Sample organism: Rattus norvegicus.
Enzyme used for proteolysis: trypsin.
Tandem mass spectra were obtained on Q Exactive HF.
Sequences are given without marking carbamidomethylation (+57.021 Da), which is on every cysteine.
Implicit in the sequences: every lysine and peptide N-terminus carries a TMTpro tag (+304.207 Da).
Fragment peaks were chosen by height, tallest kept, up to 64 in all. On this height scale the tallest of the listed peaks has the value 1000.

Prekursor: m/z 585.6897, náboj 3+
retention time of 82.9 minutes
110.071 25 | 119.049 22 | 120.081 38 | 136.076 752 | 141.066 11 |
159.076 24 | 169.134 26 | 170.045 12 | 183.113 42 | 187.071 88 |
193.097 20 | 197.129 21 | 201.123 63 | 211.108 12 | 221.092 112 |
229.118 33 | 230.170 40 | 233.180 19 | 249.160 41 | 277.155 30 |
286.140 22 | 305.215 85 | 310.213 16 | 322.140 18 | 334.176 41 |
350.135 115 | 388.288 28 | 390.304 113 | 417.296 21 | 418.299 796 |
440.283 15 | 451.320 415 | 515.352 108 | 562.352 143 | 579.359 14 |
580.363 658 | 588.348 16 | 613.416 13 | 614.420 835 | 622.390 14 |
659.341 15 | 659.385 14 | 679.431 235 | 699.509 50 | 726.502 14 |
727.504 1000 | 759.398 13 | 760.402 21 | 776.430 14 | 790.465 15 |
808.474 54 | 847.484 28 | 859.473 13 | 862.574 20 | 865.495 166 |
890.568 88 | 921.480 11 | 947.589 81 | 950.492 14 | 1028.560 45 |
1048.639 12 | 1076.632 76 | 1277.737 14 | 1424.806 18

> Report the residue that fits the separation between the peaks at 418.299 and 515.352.
Gap: 97.053 | Match: proline (P) | Residue mass: 97.053

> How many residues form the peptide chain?
It has 10 residues.

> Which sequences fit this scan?
IPVLYGEVEK
How sure: 0.99

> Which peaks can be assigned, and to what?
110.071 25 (n/a) | 119.049 22 (n/a) | 120.081 38 (n/a) | 136.076 752 (imm(Y)) | 141.066 11 (n/a) |
159.076 24 (internal GE-CO) | 169.134 26 (internal PV-CO) | 170.045 12 (n/a) | 183.113 42 (n/a) | 187.071 88 (internal GE) |
193.097 20 (internal YG-CO) | 197.129 21 (internal PV) | 201.123 63 (internal EV-CO) | 211.108 12 (internal EV-H2O) | 221.092 112 (internal YG) |
229.118 33 (internal EV) | 230.170 40 (n/a) | 233.180 19 (n/a) | 249.160 41 (internal LY-CO) | 277.155 30 (internal LY) |
286.140 22 (internal GEV) | 305.215 85 (whole tag) | 310.213 16 (internal PVL) | 322.140 18 (n/a) | 334.176 41 (internal LYG) |
350.135 115 (internal YGE) | 388.288 28 (n/a) | 390.304 113 (a1) | 417.296 21 (n/a) | 418.299 796 (b1) |
440.283 15 (n/a) | 451.320 415 (y1) | 515.352 108 (b2) | 562.352 143 (y2-H2O) | 579.359 14 (n/a) |
580.363 658 (y2) | 588.348 16 (n/a) | 613.416 13 (n/a) | 614.420 835 (b3) | 622.390 14 (n/a) |
659.341 15 (internal PVLYGE) | 659.385 14 (n/a) | 679.431 235 (y3) | 699.509 50 (a4) | 726.502 14 (n/a) |
727.504 1000 (b4) | 759.398 13 (n/a) | 760.402 21 (n/a) | 776.430 14 (n/a) | 790.465 15 (y4-H2O) |
808.474 54 (y4) | 847.484 28 (y5-H2O) | 859.473 13 (n/a) | 862.574 20 (a5) | 865.495 166 (y5) |
890.568 88 (b5) | 921.480 11 (n/a) | 947.589 81 (b6) | 950.492 14 (n/a) | 1028.560 45 (y6) |
1048.639 12 (a7) | 1076.632 76 (b7) | 1277.737 14 (n/a) | 1424.806 18 (n/a)

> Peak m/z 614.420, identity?
Ion: b3. m/z: 614.420. Corresponds to the first 3 residues (IPV), charge 1+.

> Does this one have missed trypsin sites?
Zero missed sites.